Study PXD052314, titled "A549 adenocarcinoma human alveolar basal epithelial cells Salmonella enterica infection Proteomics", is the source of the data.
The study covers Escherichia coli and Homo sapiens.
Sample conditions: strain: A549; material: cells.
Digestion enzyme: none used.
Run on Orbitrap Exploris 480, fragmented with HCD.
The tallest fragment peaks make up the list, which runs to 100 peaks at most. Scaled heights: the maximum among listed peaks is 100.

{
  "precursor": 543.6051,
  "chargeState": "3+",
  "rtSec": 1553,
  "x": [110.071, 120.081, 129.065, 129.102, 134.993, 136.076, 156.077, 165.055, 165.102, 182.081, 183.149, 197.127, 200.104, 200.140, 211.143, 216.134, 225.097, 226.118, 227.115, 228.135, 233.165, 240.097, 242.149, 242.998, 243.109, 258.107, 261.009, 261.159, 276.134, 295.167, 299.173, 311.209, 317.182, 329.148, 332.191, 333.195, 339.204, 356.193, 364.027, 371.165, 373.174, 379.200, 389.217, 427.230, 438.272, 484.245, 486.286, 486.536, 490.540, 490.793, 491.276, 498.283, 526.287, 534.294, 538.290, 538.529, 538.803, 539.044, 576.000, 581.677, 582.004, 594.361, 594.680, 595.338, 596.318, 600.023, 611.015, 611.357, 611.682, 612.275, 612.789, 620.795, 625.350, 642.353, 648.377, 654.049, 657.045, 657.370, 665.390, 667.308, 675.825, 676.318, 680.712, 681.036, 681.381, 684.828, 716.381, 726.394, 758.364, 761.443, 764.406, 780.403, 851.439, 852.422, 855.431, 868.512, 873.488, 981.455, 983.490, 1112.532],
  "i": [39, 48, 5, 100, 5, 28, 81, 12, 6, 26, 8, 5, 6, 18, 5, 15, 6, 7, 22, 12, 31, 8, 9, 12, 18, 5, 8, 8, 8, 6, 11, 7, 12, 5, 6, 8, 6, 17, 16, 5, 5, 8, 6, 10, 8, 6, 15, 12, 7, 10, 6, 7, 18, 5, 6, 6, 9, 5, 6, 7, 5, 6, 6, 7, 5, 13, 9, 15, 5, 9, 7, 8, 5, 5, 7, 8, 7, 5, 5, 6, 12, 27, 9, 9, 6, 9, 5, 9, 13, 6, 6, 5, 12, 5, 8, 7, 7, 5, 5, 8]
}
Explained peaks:
imm(H)	110.071
imm(F)	120.081
y1+	156.077
y2-H2O+	225.097
a2+	233.165
y2+	243.109
b2+	261.159
y3+	371.165
b3+	389.217
y4+	484.245
y10++	620.795
y11-H2O++	675.825
y11-NH3++	676.318
y11++	684.828
y6+	726.394
y12++	758.364
y7+	855.431
y8+	983.490
y9+	1112.532
Best candidate: IFQQEQENKIQSH (99%)
Formula: C70H109N21O24
Mass error: -1.2 ppm
Explained intensity: 31%
Bonds covered: 11 of 12
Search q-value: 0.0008
Order not shown by the fragments: N8-K9